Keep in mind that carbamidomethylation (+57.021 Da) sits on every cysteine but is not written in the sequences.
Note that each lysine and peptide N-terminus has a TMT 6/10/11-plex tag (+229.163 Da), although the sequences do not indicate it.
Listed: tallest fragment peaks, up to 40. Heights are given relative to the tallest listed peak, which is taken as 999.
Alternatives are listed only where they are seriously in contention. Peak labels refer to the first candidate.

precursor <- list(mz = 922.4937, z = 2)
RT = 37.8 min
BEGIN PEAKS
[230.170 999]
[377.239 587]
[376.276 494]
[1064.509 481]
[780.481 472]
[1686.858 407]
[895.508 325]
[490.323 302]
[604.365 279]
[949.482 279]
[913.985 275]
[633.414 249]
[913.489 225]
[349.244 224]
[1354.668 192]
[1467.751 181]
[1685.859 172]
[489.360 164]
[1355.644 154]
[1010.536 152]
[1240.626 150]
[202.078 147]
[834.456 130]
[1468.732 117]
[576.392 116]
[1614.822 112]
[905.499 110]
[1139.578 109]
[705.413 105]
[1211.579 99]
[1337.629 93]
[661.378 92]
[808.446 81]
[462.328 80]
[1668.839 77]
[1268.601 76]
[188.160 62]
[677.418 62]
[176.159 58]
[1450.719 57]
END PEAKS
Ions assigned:
376.276: y1 +K
489.360: y2 +L
576.392: y3 +S
633.414: y4 +G
780.481: y5 +F
895.508: y6 +D
1010.536: y7 +D
1139.578: y8 +E
1240.626: y9 +T
1354.668: y10 +N
1467.751: y11 +L
377.239: b1 +F
490.323: b2 +L
604.365: b3 +N
705.413: b4 +T
834.456: b5 +E
949.482: b6 +D
1064.509: b7 +D
1211.579: b8 +F
1268.601: b9 +G
1355.644: b10 +S
1337.629: b10-H2O
349.244: a1
462.328: a2
677.418: a4
913.489: precursor-H2O++
913.985: precursor-NH3++
230.170: cleaved tag
What it could be:
- FLNTEDDFGSLK 0.99
Mods: only the fixed ones
Elemental formula: C78[13C]8H132N16[15N]2O26
Calculated mass: 1842.9769 Da
Precursor mass error: -2.2 ppm
Backbone bonds with an ion: 11 of 11
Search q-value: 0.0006

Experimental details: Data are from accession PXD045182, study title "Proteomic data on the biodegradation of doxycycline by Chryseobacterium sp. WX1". The analysed material came from Chryseobacterium sp. P567. Sample conditions: strain: WX1; material: cells; time: 24 h; medium: doxycycline degradation medium. Proteins were proteolysed with trypsin. For these measurements the instrument was Orbitrap Exploris 480 and fragmentation was done by HCD.